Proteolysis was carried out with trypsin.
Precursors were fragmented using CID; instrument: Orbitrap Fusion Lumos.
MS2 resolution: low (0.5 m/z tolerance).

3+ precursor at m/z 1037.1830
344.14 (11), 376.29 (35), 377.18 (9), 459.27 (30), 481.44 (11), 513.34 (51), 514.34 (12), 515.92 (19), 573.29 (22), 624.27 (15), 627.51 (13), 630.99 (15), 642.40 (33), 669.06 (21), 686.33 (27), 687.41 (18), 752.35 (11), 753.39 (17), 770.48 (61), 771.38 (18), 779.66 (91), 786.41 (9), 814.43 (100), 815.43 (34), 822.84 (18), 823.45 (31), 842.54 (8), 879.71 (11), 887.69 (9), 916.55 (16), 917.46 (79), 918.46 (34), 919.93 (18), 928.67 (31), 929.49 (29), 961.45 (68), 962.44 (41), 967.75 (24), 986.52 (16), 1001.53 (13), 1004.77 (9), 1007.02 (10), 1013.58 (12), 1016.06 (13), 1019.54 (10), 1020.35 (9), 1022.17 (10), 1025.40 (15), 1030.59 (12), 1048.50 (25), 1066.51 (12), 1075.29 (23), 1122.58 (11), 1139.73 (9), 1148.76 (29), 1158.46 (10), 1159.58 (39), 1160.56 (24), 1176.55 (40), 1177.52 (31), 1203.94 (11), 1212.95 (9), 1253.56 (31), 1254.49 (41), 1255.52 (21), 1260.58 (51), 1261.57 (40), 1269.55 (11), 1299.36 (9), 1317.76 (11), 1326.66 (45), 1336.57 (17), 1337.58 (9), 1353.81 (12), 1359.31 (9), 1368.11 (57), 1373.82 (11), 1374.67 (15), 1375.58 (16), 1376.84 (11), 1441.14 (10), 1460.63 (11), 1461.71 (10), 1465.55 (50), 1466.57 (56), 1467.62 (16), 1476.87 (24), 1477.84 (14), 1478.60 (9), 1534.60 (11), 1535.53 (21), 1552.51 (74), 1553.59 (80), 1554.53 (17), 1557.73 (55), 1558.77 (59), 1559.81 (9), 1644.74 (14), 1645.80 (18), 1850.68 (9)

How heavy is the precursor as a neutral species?
Neutral mass = 3 × (m/z − 1.00728) = 3108.527 Da.

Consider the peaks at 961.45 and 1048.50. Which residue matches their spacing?
The observed gap, 87.05, agrees with the residue mass of serine (S), 87.03.

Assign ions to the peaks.
376.29 → y1 +K[TMT6plex]
513.34 → y2 +H
642.40 → y3 +E
770.48 → y4 +Q
917.46 → y5 +F
1030.59 → y6 +L
1159.58 → y7 +E
1260.58 → y8 +T
630.99 → y8²⁺
1373.82 → y9 +L
1460.63 → y10 +S
1557.73 → y11 +P
779.66 → y11²⁺
1644.74 → y12 +S
822.84 → y12²⁺
887.69 → y13²⁺ +E
967.75 → y14²⁺ +C[Carbamidomethyl]
1075.29 → y16²⁺ +SQ
1148.76 → y17²⁺ +F
1212.95 → y18²⁺ +Q
1269.55 → y19²⁺ +L
344.14 → b1 +[TMT6plex]-N
459.27 → b2 +D
573.29 → b3 +N
686.33 → b4 +L
814.43 → b5 +Q
961.45 → b6 +F
1048.50 → b7 +S
1176.55 → b8 +Q
1336.57 → b9 +C[Carbamidomethyl]
1465.55 → b10 +E
1552.51 → b11 +S
1299.36 → b20²⁺
1368.11 → b21²⁺ +H
624.27 → y3-H2O
752.35 → y4-H2O
753.39 → y4-NH3
1013.58 → y6-NH3
1158.46 → b8-H2O
1534.60 → b11-H2O
916.55 → b14-H2O²⁺
786.41 → a5
377.18 → y1 isotope
514.34 → y2 isotope
771.38 → y4 isotope
815.43 → b5 isotope
918.46 → y5 isotope
962.44 → b6 isotope
1160.56 → y7 isotope
1177.52 → b8 isotope
1261.57 → y8 isotope
1337.58 → b9 isotope
1461.71 → y10 isotope
1466.57 → b10 isotope
1553.59 → b11 isotope
1558.77 → y11 isotope

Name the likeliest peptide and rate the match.
#1 [TMT6plex]-NDNLQFSQC[Carbamidomethyl]ESPSLTELFQEHK[TMT6plex]	very strong